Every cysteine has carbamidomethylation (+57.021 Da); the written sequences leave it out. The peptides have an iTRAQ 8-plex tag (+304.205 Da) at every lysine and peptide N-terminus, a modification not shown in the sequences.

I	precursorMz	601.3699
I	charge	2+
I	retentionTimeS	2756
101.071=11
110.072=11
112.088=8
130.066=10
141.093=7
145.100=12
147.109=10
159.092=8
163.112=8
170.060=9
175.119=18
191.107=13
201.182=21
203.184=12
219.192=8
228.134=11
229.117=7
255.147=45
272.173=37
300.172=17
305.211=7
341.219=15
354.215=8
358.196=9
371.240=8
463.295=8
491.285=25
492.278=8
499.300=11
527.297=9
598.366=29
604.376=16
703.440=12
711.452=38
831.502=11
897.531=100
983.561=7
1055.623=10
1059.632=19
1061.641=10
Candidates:
- WLVQVPR, confident, 99%
PTMs: only the fixed ones
Molecular formula: C50[13C]7H92N15[15N]O12
Precursor error: -2.8 ppm
Matched intensity: 51%
Bond coverage: 6 of 6
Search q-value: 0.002
Protein match: AMP deaminase 2 (AMPD2, A0A8C2RHQ9)
Residues: 625-631
Taxon: Capra hircus
Neutral mass: 1200.725 Da
Stretches of unproven order: none
Annotated peaks:
175.12  y1
272.17  y2
371.24  y3
499.30  y4
598.37  y5
711.45  y6
491.29  b1
604.38  b2
703.44  b3
831.50  b4
255.15  y2-NH3
354.22  y3-NH3
463.30  a1
228.13  internal VQ
341.22  internal LVQ
101.07  imm Q
112.09  imm R-NH3
159.09  imm W
305.21  tag ion

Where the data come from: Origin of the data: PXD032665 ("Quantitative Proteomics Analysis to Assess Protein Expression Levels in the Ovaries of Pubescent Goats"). The biological source of the sample is Capra hircus. The sample: strain: Anhui white goat; material: ovary; itraq mix: prepubertal and pubertal ovaries. Enzymatic digestion was performed using trypsin. The experiment used Q Exactive HF as its mass spectrometer.